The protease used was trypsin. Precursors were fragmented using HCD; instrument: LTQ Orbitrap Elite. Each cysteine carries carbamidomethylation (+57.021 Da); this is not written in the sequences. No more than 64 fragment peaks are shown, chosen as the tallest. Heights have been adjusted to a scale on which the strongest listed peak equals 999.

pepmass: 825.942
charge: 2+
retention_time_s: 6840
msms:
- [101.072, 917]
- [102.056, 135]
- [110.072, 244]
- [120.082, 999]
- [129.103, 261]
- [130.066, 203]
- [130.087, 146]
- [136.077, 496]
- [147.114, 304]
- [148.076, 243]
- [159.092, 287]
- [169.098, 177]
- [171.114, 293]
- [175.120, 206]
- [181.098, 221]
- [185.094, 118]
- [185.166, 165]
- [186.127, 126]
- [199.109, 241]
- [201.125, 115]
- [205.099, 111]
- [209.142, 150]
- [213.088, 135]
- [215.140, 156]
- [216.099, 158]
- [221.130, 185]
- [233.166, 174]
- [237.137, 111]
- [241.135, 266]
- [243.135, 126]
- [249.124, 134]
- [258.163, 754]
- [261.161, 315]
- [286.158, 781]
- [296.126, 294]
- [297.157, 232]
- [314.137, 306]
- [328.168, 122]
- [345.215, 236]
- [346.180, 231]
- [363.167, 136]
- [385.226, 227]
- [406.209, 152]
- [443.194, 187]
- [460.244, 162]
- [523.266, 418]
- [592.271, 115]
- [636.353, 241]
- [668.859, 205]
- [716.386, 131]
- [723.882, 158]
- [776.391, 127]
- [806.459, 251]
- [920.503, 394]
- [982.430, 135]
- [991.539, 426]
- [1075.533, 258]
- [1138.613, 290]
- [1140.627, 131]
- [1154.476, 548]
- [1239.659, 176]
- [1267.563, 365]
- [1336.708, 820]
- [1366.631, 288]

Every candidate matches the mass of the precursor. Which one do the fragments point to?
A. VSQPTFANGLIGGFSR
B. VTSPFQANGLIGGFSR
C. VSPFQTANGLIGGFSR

VSQPTFANGLIGGFSR, candidate A. The b and y ion matches total 10 for A, 8 for B and 7 for C.

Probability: 99%
Assignments:
120.082: F immonium
101.072: Q immonium
1336.708: y13
991.539: y10
523.266: y5
920.503: y9
1138.613: y11
806.459: y8
636.353: y6
297.157: b3-18
346.180: internal PTF
175.120: y1
668.859: y13(2+)
169.098: b2-18
1239.659: y12
723.882: y14-18(2+)
328.168: internal PTF-18